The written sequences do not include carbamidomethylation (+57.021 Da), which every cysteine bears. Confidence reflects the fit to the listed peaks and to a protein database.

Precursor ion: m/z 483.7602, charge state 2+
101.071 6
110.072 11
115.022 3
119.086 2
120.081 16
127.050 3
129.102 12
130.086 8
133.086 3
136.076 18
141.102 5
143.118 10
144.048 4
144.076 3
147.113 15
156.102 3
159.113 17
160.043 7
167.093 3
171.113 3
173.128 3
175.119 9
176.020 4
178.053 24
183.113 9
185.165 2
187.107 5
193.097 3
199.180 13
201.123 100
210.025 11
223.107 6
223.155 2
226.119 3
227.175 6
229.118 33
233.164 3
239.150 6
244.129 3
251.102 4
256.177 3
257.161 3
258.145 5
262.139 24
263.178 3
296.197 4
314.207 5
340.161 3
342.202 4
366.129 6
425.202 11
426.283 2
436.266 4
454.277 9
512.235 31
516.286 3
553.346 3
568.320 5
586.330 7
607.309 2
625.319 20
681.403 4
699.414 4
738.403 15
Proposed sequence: DLLISYDK
Reliability: confident, 99%
Calculated mass: 965.5070 Da; Mass error: -1.2 ppm; Explained intensity: 58%; Backbone bonds with an ion: 6 of 7; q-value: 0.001; Residues the ladder does not order: D1-L2
Interpreted peaks:
129.102: y1-H2O
130.086: y1-NH3
136.076: imm. Y
147.113: y1
199.180: internal LL-CO
201.123: a2
223.107: internal SY-CO
227.175: internal LL
229.118: b2
244.129: y2-H2O
251.102: internal SY
262.139: y2
314.207: a3
342.202: b3
366.129: internal SYD
425.202: y3
512.235: y4
607.309: y5-H2O
625.319: y5
738.403: y6

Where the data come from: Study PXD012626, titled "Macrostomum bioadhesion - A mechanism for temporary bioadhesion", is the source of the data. Biological source: Macrostomum lignano. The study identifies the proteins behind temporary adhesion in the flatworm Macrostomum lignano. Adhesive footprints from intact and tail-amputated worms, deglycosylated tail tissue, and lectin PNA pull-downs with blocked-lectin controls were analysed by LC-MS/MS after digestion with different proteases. The sample: strain: DV1; material: adhesive footprints. The protease here was trypsin. Measured on Q Exactive (HCD).